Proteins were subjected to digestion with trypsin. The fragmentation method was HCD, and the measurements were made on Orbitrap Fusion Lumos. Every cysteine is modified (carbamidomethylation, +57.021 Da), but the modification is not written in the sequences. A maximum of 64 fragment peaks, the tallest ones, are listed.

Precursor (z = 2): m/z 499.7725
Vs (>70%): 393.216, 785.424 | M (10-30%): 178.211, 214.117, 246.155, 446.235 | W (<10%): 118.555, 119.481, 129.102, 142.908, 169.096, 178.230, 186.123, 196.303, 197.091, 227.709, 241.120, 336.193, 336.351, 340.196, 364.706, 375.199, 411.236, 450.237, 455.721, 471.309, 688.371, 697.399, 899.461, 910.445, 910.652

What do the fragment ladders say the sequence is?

Precursor neutral mass is 997.530 Da (m/z 499.7725, charge state 2+).

y series from the C-terminal end, starting value H2O + H+ (19.018):
y2 246.155: +227.137 = perhaps A + R, or L/I + N, or Q + V (order unknown)
y3 375.199: +129.044 = E
y4 446.235: +71.036 = A
y(n) 688.371: +242.136 = perhaps E + L/I, or K + N (order unknown)
y(n) 785.424: +97.053 = P
y(n) 899.461: +114.037 = N
What is left from the last y ion to MH+: 99.08 = V

Combined: VNP{242.136}AE{227.137}. These steps give only the mass of each gap.

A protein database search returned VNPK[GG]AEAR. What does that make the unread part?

242.136: K[GG], 242.138 by calculation
227.137: AR, 227.138 by calculation
The whole peptide comes to 997.530 Da, against 997.530 measured.

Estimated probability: 0.99
Matched peaks: y2+ at 246.155; y3+ at 375.199; y4+ at 446.235; y5+ at 688.371; y6+ at 785.424; y6++ at 393.216; y7+ at 899.461; y7++ at 450.237; b2+ at 214.117; b2-NH3+ at 197.091; a2+ at 186.123; internal PK[GG] at 340.196; internal PK[GG]A at 411.236